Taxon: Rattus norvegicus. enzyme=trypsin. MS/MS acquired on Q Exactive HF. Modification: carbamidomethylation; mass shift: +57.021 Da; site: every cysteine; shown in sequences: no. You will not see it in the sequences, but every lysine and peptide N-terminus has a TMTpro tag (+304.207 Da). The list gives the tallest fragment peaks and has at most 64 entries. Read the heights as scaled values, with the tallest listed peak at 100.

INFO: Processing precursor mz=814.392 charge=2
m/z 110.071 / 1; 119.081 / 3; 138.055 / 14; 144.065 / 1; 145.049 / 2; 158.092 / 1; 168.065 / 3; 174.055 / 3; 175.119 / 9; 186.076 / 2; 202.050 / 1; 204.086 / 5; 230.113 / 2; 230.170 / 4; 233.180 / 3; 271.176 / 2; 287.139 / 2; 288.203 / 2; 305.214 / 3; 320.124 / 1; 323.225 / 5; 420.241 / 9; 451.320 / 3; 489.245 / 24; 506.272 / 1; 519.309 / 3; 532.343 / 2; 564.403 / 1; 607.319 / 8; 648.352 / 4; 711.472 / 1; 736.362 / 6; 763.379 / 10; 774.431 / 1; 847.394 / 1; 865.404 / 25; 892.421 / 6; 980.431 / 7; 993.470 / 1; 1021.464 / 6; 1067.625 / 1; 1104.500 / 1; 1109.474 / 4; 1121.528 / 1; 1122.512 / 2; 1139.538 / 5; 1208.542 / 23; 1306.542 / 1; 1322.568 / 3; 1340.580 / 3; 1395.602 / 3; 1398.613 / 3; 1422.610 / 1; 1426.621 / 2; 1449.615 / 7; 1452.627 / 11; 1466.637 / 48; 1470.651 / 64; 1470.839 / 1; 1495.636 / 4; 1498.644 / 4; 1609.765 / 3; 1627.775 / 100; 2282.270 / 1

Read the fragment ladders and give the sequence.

The neutral mass of the precursor (m/z 814.392, 2+) is 1626.769 Da.

Here is the y series, read from the C-terminus and starting from water plus a proton (19.018):
y1 175.119: +156.101 = R
y2 288.203: +113.084 = L/I
y ion 506.272: +218.069 = perhaps A + M(+15.99), or M + S (order unknown)
y ion 607.319: +101.047 = T
y ion 736.362: +129.043 = E
y ion 865.404: +129.042 = E
y ion 980.431: +115.027 = D
y ion 1109.474: +129.043 = E
y ion 1208.542: +99.068 = V
Going from the last y ion to the whole peptide (MH+): 419.23 = D with the terminal +304.21

Starting from a proton (1.007), the b series reads from the N-terminus:
b1 420.241: +419.234 = D with the terminal +304.21
b2 519.309: +99.068 = V
b3 648.352: +129.043 = E
b4 763.379: +115.027 = D
b5 892.421: +129.042 = E
b6 1021.464: +129.043 = E
b7 1122.512: +101.048 = T
b ion 1340.580: +218.068 = perhaps A + M(+15.99), or M + S (order unknown)
The gap from the last b ion to the whole peptide (MH+, less water) is 269.19, which corresponds to perhaps L/I + R (order unknown)

Reading, N- to C-terminus: DVEDEET{218.068}LR (unresolved stretches are given as masses). Any L could be I.

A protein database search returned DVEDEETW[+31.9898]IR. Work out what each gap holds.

- W[+31.9898]: calculated 218.069, observed 218.068
The whole peptide comes to 1626.770 Da, against 1626.769 measured.

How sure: fairly confident, 90%
Assignments: 158.092 y1-NH3+ | 175.119 y1+ | 271.176 y2-NH3+ | 288.203 y2+ | 305.214 intact tag | 420.241 b1+ | 489.245 y3-NH3+ | 506.272 y3+ | 519.309 b2+ | 607.319 y4+ | 648.352 b3+ | 736.362 y5+ | 763.379 b4+ | 847.394 y6-H2O+ | 865.404 y6+ | 892.421 b5+ | 980.431 y7+ | 993.470 a6+ | 1021.464 b6+ | 1104.500 b7-H2O+ | 1109.474 y8+ | 1122.512 b7+ | 1208.542 y9+ | 1322.568 b8-H2O+ | 1340.580 b8+ | 1627.775 prec+